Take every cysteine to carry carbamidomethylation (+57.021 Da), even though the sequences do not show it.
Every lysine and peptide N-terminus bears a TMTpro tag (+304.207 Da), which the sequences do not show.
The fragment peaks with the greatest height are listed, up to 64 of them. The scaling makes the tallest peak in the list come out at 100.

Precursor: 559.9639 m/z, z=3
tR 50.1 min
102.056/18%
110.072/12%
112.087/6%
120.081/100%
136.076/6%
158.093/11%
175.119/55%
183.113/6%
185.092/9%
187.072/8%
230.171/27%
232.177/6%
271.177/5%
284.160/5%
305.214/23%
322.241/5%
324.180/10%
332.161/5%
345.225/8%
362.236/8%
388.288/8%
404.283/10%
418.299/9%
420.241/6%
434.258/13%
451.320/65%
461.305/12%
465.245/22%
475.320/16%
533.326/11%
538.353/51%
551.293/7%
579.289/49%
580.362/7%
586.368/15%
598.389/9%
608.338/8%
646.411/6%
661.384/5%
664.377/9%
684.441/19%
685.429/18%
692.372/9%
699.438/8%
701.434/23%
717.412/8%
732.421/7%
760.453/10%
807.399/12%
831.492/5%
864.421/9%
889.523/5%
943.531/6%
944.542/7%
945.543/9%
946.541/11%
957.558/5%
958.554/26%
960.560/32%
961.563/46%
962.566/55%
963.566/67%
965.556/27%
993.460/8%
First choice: CNIDGEFSK
Assignment confidence: 99%
PTMs: only the fixed ones
Backbone bonds with an ion: 8 of 8
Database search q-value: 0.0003
Peak assignments:
mz,ion
451.320,y1+
538.353,y2+
465.245,b1+
579.289,b2+
692.372,b3+
807.399,b4+
864.421,b5+
993.460,b6+
551.293,a2+
664.377,a3+
102.056,immonium E
120.081,immonium F
305.214,tag ion

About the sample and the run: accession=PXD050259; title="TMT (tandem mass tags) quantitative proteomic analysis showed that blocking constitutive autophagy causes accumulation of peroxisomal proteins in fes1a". The biological material was derived from Arabidopsis thaliana. The study asks how autophagy contributes to acquired thermotolerance in Arabidopsis lacking the HSP70 co-chaperone FES1a. atg7 and atg7 fes1a seedlings were heat-acclimated, exposed to lethal heat stress and allowed to recover for 24 h, with unstressed seedlings as controls, in three biological replicates. Proteomes were compared by TMT quantitative proteomics. Recorded for this sample: material: seedlings; medium: MS solid medium. Protein cleavage by trypsin. The instrument was Q Exactive HF, and the fragmentation method was HCD.